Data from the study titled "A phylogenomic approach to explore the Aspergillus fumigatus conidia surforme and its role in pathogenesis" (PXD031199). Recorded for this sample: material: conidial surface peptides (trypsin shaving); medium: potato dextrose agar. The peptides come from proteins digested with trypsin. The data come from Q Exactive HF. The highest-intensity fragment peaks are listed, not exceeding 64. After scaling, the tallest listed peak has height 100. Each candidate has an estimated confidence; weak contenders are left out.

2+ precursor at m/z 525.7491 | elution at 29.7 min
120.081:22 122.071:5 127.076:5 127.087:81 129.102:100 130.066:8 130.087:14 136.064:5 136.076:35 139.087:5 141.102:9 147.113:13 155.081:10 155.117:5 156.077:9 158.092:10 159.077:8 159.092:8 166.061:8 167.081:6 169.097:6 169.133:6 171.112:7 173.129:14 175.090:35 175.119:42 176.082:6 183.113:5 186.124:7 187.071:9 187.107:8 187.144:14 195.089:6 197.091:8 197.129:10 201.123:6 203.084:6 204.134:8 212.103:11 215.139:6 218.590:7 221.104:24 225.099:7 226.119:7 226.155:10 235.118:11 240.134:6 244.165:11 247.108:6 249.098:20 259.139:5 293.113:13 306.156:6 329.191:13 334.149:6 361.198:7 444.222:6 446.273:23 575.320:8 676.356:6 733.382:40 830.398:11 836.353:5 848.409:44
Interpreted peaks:
158.092	y_1-NH3
175.090	a_2
175.119	y_1
203.084	b_2
259.139	y_2-NH3
446.273	y_4
676.356	y_6
733.382	y_7
830.398	y_8-H2O
848.409	y_8
Assignment: AMDGTEGLTR
Est. probability: 99%
Modified residues: none
Elemental formula: C41H71N13O17S
Precursor mass error: +2.4 ppm
Cleavages seen: 5 of 9
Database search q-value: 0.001
Measured neutral mass: 1049.484 Da